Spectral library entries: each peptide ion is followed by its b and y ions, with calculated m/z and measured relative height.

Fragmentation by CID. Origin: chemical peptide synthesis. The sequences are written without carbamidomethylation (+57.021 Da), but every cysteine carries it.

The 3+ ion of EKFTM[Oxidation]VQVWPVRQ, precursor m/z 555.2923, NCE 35
(250.15,90) y4(2+)
(253.63,10) b4(2+)
(258.14,50) b2
(303.18,30) y2
(327.15,30) b5(2+)
(343.19,190) y5(2+)
(376.69,30) b6(2+)
(392.73,40) y6(2+)
(402.25,40) y3
(405.21,50) b3
(440.72,180) b7(2+)
(456.76,110) y7(2+)
(490.25,250) b8(2+)
(499.30,1000) y4
(506.26,390) b4
(579.81,60) y9(2+)
(583.29,270) b9(2+)
(630.33,30) y10(2+)
(631.82,30) b10(2+)
(653.30,90) b5
(681.35,70) b11(2+)
(685.38,460) y5
(703.87,100) y11(2+)
(752.36,50) b6
(759.40,390) b12(2+)
(767.91,60) y12(2+)
(784.45,140) y6
(880.42,70) b7
(912.51,20) y7
(979.49,90) b8
(1011.57,40) y8
(1165.57,20) b9

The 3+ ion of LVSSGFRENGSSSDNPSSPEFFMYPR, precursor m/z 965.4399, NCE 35
(272.17,20) y2
(374.21,20) b7(2+)
(387.22,20) b4
(430.71,10) y6(2+)
(435.24,190) y3
(444.25,10) b5
(495.23,10) y7(2+)
(543.76,130) y8(2+)
(566.28,130) y4
(567.78,60) b11(2+)
(587.27,40) y9(2+)
(591.31,20) b6
(611.30,10) b12(2+)
(630.79,10) y10(2+)
(654.81,20) b13(2+)
(679.32,190) y11(2+)
(712.33,110) b14(2+)
(713.34,250) y5
(736.34,110) y12(2+)
(747.41,70) b7
(769.35,170) b15(2+)
(793.85,40) y13(2+)
(817.87,130) b16(2+)
(837.37,90) y14(2+)
(860.41,190) y6
(861.39,240) b17(2+)
(876.46,100) b8
(880.88,110) y15(2+)
(904.91,480) b18(2+)
(924.40,70) y16(2+)
(952.91,50) y17(2+)
(953.43,360) b19(2+)
(989.45,90) y7
(990.50,80) b9
(1009.93,80) y18(2+)
(1017.95,50) b20(2+)
(1047.52,40) b10
(1074.45,100) y19(2+)
(1086.51,1000) y8
(1091.49,180) b21(2+)
(1134.55,100) b11
(1152.50,50) y20(2+)
(1165.02,140) b22(2+)
(1173.54,230) y9
(1221.59,140) b12
(1226.04,50) y21(2+)
(1230.54,220) b23(2+)
(1254.55,90) y22(2+)
(1260.57,130) y10
(1298.06,90) y23(2+)
(1308.62,50) b13
(1312.07,250) b24(2+)
(1341.58,270) y24(2+)
(1357.62,280) y11
(1360.60,60) b25(2+)
(1391.11,20) y25(2+)
(1423.64,110) b14
(1471.67,40) y12
(1537.69,250) b15
(1586.69,10) y13
(1721.77,20) b17
(1808.80,40) b18

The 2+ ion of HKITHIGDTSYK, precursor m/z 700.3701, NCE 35
(266.16,241) b2
(310.18,48) y2
(379.25,133) b3
(397.21,48) y3
(480.29,84) b4
(498.26,603) y4
(502.27,12) b9(2+)
(511.25,24) y9(2+)
(545.79,36) b10(2+)
(567.79,24) y10(2+)
(613.28,133) y5
(617.35,157) b5
(627.32,289) b11(2+)
(631.84,626) y11(2+)
(670.30,398) y6
(730.44,217) b6
(783.39,217) y7
(787.46,24) b7
(902.48,530) b8
(920.45,241) y8
(1003.53,72) b9
(1021.49,626) y9
(1090.56,60) b10
(1134.58,1000) y10
(1253.63,48) b11
(1262.67,48) y11